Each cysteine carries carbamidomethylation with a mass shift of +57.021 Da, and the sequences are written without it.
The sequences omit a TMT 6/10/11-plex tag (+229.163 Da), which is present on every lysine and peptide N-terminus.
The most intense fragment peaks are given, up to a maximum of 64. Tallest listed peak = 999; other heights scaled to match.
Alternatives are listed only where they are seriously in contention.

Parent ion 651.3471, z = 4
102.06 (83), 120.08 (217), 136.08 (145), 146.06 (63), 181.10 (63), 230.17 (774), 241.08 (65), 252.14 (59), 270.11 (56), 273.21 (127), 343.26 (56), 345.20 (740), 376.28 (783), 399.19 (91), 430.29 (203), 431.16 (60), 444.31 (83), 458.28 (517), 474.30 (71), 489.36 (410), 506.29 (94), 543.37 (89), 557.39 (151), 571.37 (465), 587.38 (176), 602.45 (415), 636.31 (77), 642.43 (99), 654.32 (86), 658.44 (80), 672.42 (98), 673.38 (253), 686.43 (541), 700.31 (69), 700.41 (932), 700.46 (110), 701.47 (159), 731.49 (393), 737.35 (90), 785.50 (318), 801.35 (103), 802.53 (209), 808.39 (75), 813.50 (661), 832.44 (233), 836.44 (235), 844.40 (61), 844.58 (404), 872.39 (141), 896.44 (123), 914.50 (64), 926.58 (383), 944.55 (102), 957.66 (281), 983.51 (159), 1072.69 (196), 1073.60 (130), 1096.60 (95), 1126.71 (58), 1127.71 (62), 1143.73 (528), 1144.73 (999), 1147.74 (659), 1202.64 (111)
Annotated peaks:
230.17,intact tag
673.38,b5
836.44,b6
832.44,y7-CH4SO
120.08,imm F
983.51,b7
136.08,imm Y
896.44,y7
1096.60,b8
102.06,imm E
636.31,y5-CH4SO
700.31,y5
Shortlist:
- VAGTDYFLIPTAEVPVTNM[Oxidation]YR | probable, 90%
Monoisotopic mass: 2601.3352 Da | Precursor mass error: +9.3 ppm | Explained intensity: 16% | Bonds covered: 6 of 20 | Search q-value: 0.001 | Protein: Serine--tRNA ligase (serS, B8FXX3) | Location: 219-239 | Organism: Desulfitobacterium hafniense | Neutral mass: 2601.359 Da

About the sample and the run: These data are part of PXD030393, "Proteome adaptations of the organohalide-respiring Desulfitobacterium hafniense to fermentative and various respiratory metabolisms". Biological source: Desulfitobacterium hafniense DCB-2. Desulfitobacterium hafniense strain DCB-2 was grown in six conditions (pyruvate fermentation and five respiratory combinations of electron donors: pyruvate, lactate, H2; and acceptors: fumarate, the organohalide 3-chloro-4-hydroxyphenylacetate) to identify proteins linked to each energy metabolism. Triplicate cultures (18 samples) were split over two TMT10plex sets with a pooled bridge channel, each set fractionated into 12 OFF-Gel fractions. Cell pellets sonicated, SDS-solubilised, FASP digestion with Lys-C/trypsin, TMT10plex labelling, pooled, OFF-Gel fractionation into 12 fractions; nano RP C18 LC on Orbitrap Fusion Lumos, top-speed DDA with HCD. Experimental condition: strain: DCB-2; material: cells; extract: OFF-Gel peptide fraction; fraction: 01. Proteolysis: trypsin. Acquired on Orbitrap Fusion Lumos with HCD.